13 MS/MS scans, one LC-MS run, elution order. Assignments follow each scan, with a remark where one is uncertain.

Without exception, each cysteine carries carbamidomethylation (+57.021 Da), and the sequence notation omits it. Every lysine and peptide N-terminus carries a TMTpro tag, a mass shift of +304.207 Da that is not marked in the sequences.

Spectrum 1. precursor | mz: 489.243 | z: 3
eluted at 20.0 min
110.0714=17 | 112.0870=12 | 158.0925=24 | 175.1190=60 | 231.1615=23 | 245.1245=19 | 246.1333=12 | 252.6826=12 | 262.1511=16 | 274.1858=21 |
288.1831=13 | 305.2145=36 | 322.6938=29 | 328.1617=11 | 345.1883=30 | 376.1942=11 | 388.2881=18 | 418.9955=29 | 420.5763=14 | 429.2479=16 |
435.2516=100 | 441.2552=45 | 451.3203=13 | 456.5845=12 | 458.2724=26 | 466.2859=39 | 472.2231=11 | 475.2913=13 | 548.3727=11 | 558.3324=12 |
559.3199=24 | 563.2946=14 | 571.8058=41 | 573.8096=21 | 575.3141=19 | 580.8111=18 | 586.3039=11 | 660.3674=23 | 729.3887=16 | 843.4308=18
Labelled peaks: 175.1190 [y1 +R]; 262.1511 [y2 +S]; 231.1615 [b1++ +R]; 288.1831 [b2++ +N]; 158.0925 [y1-NH3]; 245.1245 [y2-NH3]; 345.1883 [y3-CH4SO]; 458.2724 [y4-CH4SO]; 559.3199 [y5-CH4SO]; 660.3674 [y6-CH4SO]; 558.3324 [b2-NH3]; 322.6938 [b3-H3PO4++]; 456.5845 [prec-H3PO4+++]; 112.0870 [imm. R-NH3]; 305.2145 [cleaved tag]
Leading candidate: RNS[Phospho]TTIM[Oxidation]SR (confidence 0.80); RNST[Phospho]TIM[Oxidation]SR (confidence 0.10); RNSTT[Phospho]IM[Oxidation]SR (confidence 0.05); RNS[Phospho]LEGYSR (confidence 0.05)

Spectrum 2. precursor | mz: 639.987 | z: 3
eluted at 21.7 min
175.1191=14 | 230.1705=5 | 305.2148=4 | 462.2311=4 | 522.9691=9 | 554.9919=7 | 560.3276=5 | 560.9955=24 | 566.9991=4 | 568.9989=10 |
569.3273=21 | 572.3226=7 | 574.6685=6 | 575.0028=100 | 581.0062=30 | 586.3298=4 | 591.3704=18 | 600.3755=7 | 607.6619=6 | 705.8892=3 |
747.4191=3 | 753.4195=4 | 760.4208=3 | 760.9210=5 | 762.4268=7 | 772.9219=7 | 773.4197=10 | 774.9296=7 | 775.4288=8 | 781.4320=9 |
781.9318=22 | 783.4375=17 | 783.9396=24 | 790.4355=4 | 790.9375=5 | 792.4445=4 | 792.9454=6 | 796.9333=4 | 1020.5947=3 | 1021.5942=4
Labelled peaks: 175.1191 [y1 +R]; 462.2311 [y4 +GTE]; 305.2148 [cleaved tag]
Leading candidate: ATKS[Phospho]GS[Phospho]RGTER (confidence 0.25); AT[Phospho]KSGS[Phospho]RGTER (confidence 0.15); AT[Phospho]KS[Phospho]GSRGTER (confidence 0.15)

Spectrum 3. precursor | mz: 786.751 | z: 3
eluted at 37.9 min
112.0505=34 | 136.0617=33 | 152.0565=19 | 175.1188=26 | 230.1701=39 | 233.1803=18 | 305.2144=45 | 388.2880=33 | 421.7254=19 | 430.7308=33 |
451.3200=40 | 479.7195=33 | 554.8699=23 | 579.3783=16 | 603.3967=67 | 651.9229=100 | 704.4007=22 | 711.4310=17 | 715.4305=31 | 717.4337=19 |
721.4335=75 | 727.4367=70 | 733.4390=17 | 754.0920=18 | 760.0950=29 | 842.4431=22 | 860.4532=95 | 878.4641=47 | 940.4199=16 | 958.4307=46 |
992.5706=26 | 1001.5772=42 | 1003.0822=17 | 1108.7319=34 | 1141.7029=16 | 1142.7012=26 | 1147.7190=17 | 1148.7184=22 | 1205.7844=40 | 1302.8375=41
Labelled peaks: 451.3200 [y1 +K]; 579.3783 [y2 +Q]; 1108.7319 [y4 +PK]; 554.8699 [y4++]; 1205.7844 [y5 +P]; 603.3967 [y5++]; 1302.8375 [y6 +P]; 651.9229 [y6++]; 704.4007 [b4-H3PO4]; 958.4307 [b6-H3PO4]; 479.7195 [b6-H3PO4++]; 754.0920 [prec-H3PO4+++]; 305.2144 [cleaved tag]
Leading candidate: S[Phospho]RSSSS[Phospho]PPPKQK (confidence 0.55); SRS[Phospho]SSS[Phospho]PPPKQK (confidence 0.20); SRSS[Phospho]SS[Phospho]PPPKQK (confidence 0.15); SRSSS[Phospho]S[Phospho]PPPKQK (confidence 0.05)

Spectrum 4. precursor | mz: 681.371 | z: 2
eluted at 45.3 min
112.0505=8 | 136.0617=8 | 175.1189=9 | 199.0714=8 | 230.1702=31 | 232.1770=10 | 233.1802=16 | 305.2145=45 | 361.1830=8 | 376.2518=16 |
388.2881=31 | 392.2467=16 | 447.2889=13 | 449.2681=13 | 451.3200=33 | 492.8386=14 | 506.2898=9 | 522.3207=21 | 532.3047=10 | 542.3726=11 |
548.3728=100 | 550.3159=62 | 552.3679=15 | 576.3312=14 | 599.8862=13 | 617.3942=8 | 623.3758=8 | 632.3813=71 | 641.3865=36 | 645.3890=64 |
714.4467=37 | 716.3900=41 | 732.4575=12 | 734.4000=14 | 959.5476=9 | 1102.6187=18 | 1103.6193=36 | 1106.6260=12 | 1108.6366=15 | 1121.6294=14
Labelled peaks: 451.3200 [y1 +K]; 548.3728 [y2 +P]; 392.2467 [b1 +S]; 449.2681 [b2 +G]; 550.3159 [b3 +T]; 617.3942 [y3-H3PO4]; 714.4467 [y4-H3PO4]; 532.3047 [b3-H2O]; 716.3900 [b5-H3PO4]; 522.3207 [a3]; 632.3813 [prec-H3PO4++]; 305.2145 [cleaved tag]
Leading candidate: SGTPS[Phospho]PK (confidence 0.99)
Calculated mass: 1360.7249 Da
Order taken from the database: P4-S5

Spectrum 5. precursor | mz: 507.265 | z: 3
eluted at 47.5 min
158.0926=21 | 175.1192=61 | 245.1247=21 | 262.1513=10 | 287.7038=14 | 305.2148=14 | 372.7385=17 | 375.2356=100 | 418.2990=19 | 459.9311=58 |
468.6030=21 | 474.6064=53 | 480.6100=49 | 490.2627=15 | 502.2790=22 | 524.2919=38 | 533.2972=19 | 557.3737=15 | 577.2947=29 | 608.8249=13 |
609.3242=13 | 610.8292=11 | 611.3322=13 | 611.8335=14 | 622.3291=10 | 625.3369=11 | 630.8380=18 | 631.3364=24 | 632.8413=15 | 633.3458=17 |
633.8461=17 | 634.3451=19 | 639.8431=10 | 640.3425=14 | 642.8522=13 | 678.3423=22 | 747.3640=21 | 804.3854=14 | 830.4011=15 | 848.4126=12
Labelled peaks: 175.1192 [y1 +R]; 262.1513 [y2 +S]; 375.2356 [y3 +L]; 490.2627 [y4 +D]; 577.2947 [y5 +S]; 678.3423 [y6 +T]; 418.2990 [b1 +L]; 287.7038 [b2++ +R]; 158.0926 [y1-NH3]; 245.1247 [y2-NH3]; 747.3640 [y7-H3PO4]; 848.4126 [y8-H3PO4]; 557.3737 [b2-NH3]; 372.7385 [b4-H3PO4++]; 524.2919 [b7-H3PO4++]; 474.6064 [prec-H3PO4+++]; 305.2148 [cleaved tag]
Leading candidate: LRTS[Phospho]TSDLSR (confidence 0.85); LRT[Phospho]STSDLSR (confidence 0.10)
Calculated mass: 1518.7728 Da
Order taken from the database: T3-S4

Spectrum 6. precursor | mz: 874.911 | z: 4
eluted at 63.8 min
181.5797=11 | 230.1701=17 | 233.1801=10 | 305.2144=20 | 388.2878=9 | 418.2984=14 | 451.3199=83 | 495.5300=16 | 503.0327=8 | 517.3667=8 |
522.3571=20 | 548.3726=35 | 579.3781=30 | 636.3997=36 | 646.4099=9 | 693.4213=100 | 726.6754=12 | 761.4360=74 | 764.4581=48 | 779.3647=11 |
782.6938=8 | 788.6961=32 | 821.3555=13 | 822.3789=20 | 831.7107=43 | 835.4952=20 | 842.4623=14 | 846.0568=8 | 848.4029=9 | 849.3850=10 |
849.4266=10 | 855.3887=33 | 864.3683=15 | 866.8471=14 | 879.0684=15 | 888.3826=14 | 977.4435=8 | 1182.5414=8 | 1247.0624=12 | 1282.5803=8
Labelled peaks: 451.3199 [y1 +K]; 522.3571 [y2 +A]; 579.3781 [y3 +G]; 636.3997 [y4 +G]; 693.4213 [y5 +G]; 764.4581 [y6 +A]; 835.4952 [y7 +A]; 418.2984 [b1 +L]; 517.3667 [b2 +V]; 646.4099 [b3 +E]; 761.4360 [b4 +D]; 821.3555 [b18+++]; 864.3683 [b19+++ +E]; 1182.5414 [b18-H3PO4++]; 1247.0624 [b19-H3PO4++]; 1282.5803 [b20-H3PO4++]; 305.2144 [cleaved tag]
Leading candidate: LVEDERSDREETES[Phospho]SEGEEAAAGGGAK (confidence 0.30); LVEDERSDREETESS[Phospho]EGEEAAAGGGAK (confidence 0.30); LVEDERS[Phospho]DREETESSEGEEAAAGGGAK (confidence 0.20); LVEDERSDREET[Phospho]ESSEGEEAAAGGGAK (confidence 0.20)

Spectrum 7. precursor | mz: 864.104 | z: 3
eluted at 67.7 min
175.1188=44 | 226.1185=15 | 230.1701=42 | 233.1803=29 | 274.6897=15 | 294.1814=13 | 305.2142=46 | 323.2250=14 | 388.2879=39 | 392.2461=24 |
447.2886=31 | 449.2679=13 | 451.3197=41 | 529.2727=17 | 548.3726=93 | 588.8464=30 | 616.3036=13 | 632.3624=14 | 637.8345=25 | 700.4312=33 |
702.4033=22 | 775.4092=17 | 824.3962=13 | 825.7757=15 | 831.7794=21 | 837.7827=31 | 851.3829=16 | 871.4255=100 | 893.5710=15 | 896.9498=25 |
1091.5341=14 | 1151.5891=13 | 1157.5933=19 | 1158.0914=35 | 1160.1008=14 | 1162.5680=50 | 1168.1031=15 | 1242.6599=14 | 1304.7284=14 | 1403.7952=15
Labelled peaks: 175.1188 [y1 +R]; 529.2727 [y4 +PQE]; 616.3036 [y5 +S]; 871.4255 [y8 +PSA]; 392.2461 [b1 +S]; 449.2679 [b2 +G]; 305.2142 [cleaved tag]
Leading candidate: SGS[Phospho]SQELDVKPSASPQER (confidence 0.45); SGSS[Phospho]QELDVKPSASPQER (confidence 0.40)

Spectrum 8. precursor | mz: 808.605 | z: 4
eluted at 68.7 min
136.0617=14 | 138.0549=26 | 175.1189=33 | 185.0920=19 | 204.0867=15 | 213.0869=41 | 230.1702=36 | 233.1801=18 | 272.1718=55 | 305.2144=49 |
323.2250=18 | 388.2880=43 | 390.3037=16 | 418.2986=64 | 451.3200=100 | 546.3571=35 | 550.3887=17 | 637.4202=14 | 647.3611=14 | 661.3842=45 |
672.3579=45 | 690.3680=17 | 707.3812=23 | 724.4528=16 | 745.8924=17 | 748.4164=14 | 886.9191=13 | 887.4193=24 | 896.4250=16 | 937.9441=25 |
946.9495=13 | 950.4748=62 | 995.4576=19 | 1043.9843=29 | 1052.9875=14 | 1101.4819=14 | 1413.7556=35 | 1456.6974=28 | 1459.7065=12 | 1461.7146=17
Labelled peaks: 175.1189 [y1 +R]; 272.1718 [y2 +P]; 418.2986 [b1 +L]; 546.3571 [b2 +Q]; 661.3842 [b3 +D]; 748.4164 [b4 +S]; 950.4748 [b6 +SD]; 672.3579 [y6-H3PO4]; 390.3037 [a1]; 305.2144 [cleaved tag]
Leading candidate: LQDSSDPDTGSEEEGSSRLS[Phospho]PPHS[Phospho]PR (confidence 0.35); LQDSSDPDTGSEEEGSS[Phospho]RLSPPHS[Phospho]PR (confidence 0.10); LQDSSDPDTGSEEEGS[Phospho]SRLSPPHS[Phospho]PR (confidence 0.10); LQDSSDPDTGS[Phospho]EEEGSSRLSPPHS[Phospho]PR (confidence 0.10)

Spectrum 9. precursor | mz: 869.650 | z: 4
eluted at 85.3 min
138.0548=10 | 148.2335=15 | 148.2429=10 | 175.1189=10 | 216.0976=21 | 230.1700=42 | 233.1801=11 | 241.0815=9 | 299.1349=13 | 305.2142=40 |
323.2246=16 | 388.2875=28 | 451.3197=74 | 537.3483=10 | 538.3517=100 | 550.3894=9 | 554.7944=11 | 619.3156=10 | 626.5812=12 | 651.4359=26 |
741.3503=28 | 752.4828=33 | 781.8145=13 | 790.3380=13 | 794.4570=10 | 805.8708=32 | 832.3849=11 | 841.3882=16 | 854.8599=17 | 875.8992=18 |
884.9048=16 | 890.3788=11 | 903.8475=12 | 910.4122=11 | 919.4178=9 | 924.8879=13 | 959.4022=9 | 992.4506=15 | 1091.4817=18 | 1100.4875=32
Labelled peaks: 451.3197 [y1 +K]; 538.3517 [y2 +S]; 651.4359 [y3 +I]; 752.4828 [y4 +T]; 781.8145 [b10++]; 903.8475 [b12++ +DE]; 626.5812 [b13+++ +A]; 790.3380 [b11-H3PO4++]; 854.8599 [b12-H3PO4++]; 890.3788 [b13-H3PO4++]; 305.2142 [cleaved tag]
Leading candidate: GLRDS[Phospho]HS[Phospho]SEEDEASSQTDLSQTISK (confidence 0.35); GLRDS[Phospho]HSS[Phospho]EEDEASSQTDLSQTISK (confidence 0.30); GLRDSHS[Phospho]S[Phospho]EEDEASSQTDLSQTISK (confidence 0.25)

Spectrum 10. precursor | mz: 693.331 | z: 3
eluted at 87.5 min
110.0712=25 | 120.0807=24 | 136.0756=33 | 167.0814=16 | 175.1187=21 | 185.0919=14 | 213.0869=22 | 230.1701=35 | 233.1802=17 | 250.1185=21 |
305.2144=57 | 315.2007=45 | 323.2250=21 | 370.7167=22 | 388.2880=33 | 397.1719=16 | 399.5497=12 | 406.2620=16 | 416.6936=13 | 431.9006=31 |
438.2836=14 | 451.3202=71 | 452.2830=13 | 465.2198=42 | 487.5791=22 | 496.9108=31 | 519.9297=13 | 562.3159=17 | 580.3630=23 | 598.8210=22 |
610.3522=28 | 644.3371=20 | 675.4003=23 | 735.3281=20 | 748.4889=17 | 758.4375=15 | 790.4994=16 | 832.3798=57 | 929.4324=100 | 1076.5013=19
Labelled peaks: 175.1187 [y1 +R]; 735.3281 [y6]; 832.3798 [y7 +P]; 416.6936 [y7++]; 929.4324 [y8 +P]; 465.2198 [y8++]; 1076.5013 [y9 +F]; 406.2620 [b1 +T]; 562.3159 [b3-H3PO4]; 675.4003 [b4-H3PO4]; 120.0807 [imm. F]; 305.2144 [cleaved tag]
Leading candidate: TSS[Phospho]LTQFPPSQSEER (confidence 0.45); TS[Phospho]SLTQFPPSQSEER (confidence 0.40); TSSLT[Phospho]QFPPSQSEER (confidence 0.10)

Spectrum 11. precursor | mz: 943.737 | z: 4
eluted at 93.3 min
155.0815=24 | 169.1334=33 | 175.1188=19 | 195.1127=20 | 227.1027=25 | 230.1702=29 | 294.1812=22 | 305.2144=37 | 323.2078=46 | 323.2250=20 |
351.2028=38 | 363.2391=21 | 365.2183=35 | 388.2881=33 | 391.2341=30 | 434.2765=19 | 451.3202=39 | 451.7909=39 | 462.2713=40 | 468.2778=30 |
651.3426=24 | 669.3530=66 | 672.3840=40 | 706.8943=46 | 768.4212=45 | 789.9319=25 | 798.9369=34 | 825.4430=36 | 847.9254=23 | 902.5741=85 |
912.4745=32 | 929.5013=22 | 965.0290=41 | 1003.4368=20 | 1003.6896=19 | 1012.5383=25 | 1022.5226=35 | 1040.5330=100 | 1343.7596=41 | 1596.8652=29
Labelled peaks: 175.1188 [y1 +R]; 902.5741 [y5]; 451.7909 [y5++]; 1343.7596 [y9]; 672.3840 [y9++]; 847.9254 [y12++ +PSS[Phospho]]; 468.2778 [b1 +Y]; 669.3530 [b4 +GGS]; 768.4212 [b5 +V]; 825.4430 [b6 +G]; 912.4745 [b7 +S]; 1040.5330 [b8 +Q]; 706.8943 [y10-H3PO4++]; 1596.8652 [y12-H3PO4]; 798.9369 [y12-H3PO4++]; 651.3426 [b4-H2O]; 1022.5226 [b8-H2O]; 1012.5383 [a8]; 155.0815 [int PG]; 195.1127 [int PP]; 227.1027 [int PE]; 294.1812 [int PPV]; 351.2028 [int PGPV]; 365.2183 [int PPVA]; 391.2341 [int PPPV]; 462.2713 [int PPPVA]; 305.2144 [cleaved tag]
Leading candidate: YGGSVGSQPPPVAPEPGPVPSS[Phospho]PSQEPPTKR (confidence 0.90)
Calculated mass: 3770.9166 Da
Order taken from the database: G2-S4, P9-V19, P20-S22, P23-E26, P27-K30

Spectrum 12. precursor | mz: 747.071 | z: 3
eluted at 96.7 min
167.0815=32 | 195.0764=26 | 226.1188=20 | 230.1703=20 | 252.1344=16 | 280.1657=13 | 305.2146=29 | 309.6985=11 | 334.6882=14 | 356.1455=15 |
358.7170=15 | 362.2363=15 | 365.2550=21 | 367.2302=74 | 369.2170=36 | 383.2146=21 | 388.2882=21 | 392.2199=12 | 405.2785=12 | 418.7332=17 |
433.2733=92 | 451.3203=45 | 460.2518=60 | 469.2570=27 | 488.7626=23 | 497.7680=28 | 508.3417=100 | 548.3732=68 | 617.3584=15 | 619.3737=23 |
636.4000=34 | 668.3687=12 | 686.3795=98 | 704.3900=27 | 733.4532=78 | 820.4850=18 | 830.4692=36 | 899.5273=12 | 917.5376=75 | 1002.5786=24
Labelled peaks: 451.3203 [y1 +K]; 508.3417 [y2 +G]; 636.4000 [y3 +Q]; 733.4532 [y4 +P]; 367.2302 [y4++]; 820.4850 [y5 +S]; 917.5376 [y6 +P]; 362.2363 [b1 +G]; 433.2733 [b2 +A]; 617.3584 [b4 +PS]; 619.3737 [y3-NH3]; 358.7170 [y4-NH3++]; 899.5273 [y6-H2O]; 686.3795 [b5-H3PO4]; 405.2785 [a2]; 226.1188 [int PQ]; 305.2146 [cleaved tag]
Leading candidate: GAPSS[Phospho]PATGVLPSPQGK (confidence 0.80); GAPSSPAT[Phospho]GVLPSPQGK (confidence 0.15)

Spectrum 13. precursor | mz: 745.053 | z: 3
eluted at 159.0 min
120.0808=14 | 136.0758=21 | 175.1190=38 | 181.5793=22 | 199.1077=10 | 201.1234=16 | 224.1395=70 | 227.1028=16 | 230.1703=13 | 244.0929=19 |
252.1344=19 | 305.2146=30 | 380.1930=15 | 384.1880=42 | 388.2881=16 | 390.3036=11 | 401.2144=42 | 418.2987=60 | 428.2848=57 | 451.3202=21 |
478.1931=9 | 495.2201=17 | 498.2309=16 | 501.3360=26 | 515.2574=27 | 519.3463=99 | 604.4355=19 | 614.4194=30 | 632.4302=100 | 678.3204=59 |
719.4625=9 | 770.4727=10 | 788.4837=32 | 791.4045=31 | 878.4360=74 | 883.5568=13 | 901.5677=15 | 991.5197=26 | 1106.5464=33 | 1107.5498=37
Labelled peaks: 175.1190 [y1 +R]; 401.2144 [y3 +PE]; 515.2574 [y4 +N]; 678.3204 [y5 +Y]; 791.4045 [y6 +I]; 878.4360 [y7 +S]; 991.5197 [y8 +L]; 1106.5464 [y9 +D]; 418.2987 [b1 +I]; 519.3463 [b2 +T]; 632.4302 [b3 +I]; 719.4625 [b4 +S]; 384.1880 [y3-NH3]; 498.2309 [y4-NH3]; 501.3360 [b2-H2O]; 614.4194 [b3-H2O]; 788.4837 [b5-H3PO4]; 901.5677 [b6-H3PO4]; 390.3036 [a1]; 604.4355 [a3]; 199.1077 [int PE-CO]; 201.1234 [int IS]; 227.1028 [int PE]; 244.0929 [int QD]; 136.0758 [imm. Y]; 305.2146 [cleaved tag]; 1107.5498 [y9 M+1]
Leading candidate: ITISS[Phospho]LQDLSIYNPER (confidence 0.95)
Calculated mass: 2232.1364 Da
Order taken from the database: S5-Q7, P14-E15

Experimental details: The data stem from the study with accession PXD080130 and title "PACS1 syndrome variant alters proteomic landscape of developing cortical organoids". Source species: Homo sapiens. Sample details: material: cortical organoids. Protease: trypsin. The measurements used Orbitrap Fusion Lumos as the mass spectrometer and HCD for fragmentation.